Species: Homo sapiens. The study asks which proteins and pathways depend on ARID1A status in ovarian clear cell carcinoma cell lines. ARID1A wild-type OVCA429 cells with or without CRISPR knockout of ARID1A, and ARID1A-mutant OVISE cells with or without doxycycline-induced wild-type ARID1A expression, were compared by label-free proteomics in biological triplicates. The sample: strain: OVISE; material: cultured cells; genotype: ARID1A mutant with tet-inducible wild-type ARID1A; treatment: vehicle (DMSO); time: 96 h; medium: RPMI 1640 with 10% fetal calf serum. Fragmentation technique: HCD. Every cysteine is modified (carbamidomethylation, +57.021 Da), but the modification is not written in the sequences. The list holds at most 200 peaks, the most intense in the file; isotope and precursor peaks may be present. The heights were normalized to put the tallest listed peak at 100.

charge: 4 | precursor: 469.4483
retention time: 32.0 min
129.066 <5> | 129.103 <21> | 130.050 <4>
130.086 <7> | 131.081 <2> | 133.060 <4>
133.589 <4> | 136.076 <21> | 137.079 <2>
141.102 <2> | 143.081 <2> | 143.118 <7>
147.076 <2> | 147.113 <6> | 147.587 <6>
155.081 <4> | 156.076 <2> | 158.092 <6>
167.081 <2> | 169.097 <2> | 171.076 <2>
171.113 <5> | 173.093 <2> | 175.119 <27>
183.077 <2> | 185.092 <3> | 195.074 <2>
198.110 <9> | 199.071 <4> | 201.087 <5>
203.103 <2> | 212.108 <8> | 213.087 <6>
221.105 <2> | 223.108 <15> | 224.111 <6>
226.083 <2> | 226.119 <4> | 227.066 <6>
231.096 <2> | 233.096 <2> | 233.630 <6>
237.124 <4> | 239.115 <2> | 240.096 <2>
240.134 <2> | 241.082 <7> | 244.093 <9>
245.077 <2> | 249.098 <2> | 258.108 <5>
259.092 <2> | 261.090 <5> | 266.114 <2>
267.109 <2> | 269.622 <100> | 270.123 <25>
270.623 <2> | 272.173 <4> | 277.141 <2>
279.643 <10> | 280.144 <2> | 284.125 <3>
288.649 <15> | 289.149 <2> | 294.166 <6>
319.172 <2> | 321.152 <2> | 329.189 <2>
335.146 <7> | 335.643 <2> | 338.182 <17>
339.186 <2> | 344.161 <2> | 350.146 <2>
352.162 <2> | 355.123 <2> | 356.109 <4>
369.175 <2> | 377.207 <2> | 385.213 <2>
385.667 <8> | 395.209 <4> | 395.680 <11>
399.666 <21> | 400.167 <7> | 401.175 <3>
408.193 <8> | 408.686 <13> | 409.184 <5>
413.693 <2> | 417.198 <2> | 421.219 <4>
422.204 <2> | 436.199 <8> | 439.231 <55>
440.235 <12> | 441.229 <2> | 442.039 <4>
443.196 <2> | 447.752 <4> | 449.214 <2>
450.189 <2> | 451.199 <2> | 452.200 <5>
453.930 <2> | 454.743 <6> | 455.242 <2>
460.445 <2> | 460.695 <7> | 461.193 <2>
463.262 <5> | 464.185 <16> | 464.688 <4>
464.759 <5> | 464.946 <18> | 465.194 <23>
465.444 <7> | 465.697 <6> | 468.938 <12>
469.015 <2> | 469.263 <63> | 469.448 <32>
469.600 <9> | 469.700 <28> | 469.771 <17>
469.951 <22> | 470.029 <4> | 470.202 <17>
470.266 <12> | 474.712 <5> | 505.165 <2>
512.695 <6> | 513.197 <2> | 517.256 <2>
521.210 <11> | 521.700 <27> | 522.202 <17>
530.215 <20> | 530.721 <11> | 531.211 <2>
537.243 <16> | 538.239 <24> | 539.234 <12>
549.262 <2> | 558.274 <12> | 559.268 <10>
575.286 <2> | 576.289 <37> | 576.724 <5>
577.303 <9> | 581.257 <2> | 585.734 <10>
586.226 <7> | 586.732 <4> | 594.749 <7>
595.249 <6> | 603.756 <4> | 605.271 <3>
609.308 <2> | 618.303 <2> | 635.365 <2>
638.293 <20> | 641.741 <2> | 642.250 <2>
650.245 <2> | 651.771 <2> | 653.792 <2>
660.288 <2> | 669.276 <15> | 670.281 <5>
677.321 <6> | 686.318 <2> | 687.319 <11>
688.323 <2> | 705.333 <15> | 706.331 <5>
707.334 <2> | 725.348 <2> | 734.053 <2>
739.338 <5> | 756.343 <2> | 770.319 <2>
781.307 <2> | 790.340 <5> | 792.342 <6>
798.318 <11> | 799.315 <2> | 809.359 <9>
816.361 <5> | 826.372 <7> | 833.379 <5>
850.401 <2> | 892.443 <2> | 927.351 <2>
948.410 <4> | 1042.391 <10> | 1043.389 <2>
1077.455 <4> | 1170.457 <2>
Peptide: HREDMEEDQEHTYR
Confidence: 99%
Other candidates: none in contention
PTMs: none | Monoisotopic mass: 1873.7649 Da | Intensity explained: 63% | Taxon: Homo sapiens
Fragment assignments:
* 136.076 = imm Y
* 137.079 = imm Y 13C
* 147.587 = b2++
* 158.092 = y1-NH3
* 175.119 = y1
* 203.103 = b3-H2O++
* 212.108 = b3++
* 221.105 = internal HT-H2O
* 227.066 = internal ED-H2O
* 231.096 = internal EE-CO
* 233.096 = internal ME-CO
* 239.115 = internal HT
* 240.096 = internal QE-H2O
* 241.082 = internal EE-H2O
* 244.093 = internal DQ
* 245.077 = internal ED
* 249.098 = internal EH-H2O
* 258.108 = internal QE
* 259.092 = internal EE
* 261.090 = internal ME
* 267.109 = internal EH
* 269.622 = b4++
* 270.123 = b4++ 13C
* 270.623 = b4++ 13C2
* 277.141 = b2-NH3
* 279.643 = y4-H2O++
* 280.144 = y4-H2O++ 13C
* 288.649 = y4++
* 289.149 = y4++ 13C
* 294.166 = b2
* 321.152 = y2-NH3
* 335.146 = b5++
* 338.182 = y2
* 339.186 = y2 13C
* 344.161 = y5-H2O++
* 395.209 = a3
* 399.666 = b6++
* 400.167 = b6++ 13C
* 401.175 = internal RED
* 408.193 = y6-H2O++
* 408.686 = y6-NH3++
* 409.184 = y6-NH3++ 13C
* 417.198 = y6++
* 421.219 = y3-H2O
* 422.204 = y3-NH3
* 439.231 = y3
* 440.235 = y3 13C
* 464.185 = b7++
* 464.688 = b7++ 13C
* 464.946 = p-H2O++++
* 465.194 = p-NH3++++
* 465.444 = p-NH3++++ 13C
* 465.697 = p-NH3++++ 13C2
* 469.448 = p++++
* 469.700 = p++++ 13C
* 469.951 = p++++ 13C2
* 470.202 = p++++ 13C3
* 474.712 = y7++
* 512.695 = b8-H2O++
* 513.197 = b8-H2O++ 13C
* 521.210 = b4-NH3
* 521.700 = b8++
* 522.202 = b8++ 13C
* 538.239 = b4
* 539.234 = y8++
* 558.274 = y4-H2O
* 559.268 = y4-NH3
* 576.289 = y4
* 576.724 = b9-H2O++
* 585.734 = b9++
* 594.749 = y9-H2O++
* 595.249 = y9-H2O++ 13C
* 603.756 = y9++
* 641.741 = b10-NH3++
* 650.245 = b10++
* 669.276 = b5
* 670.281 = b5 13C
* 687.319 = y5-H2O
* 688.323 = y5-H2O 13C
* 705.333 = y5
* 706.331 = y5 13C
* 707.334 = y5 13C2
* 781.307 = b6-NH3
* 798.318 = b6
* 799.315 = b6 13C
* 816.361 = y6-NH3
* 833.379 = y6
* 927.351 = b7
* 948.410 = y7
* 1042.391 = b8
* 1043.389 = b8 13C
* 1077.455 = y8
* 1170.457 = b9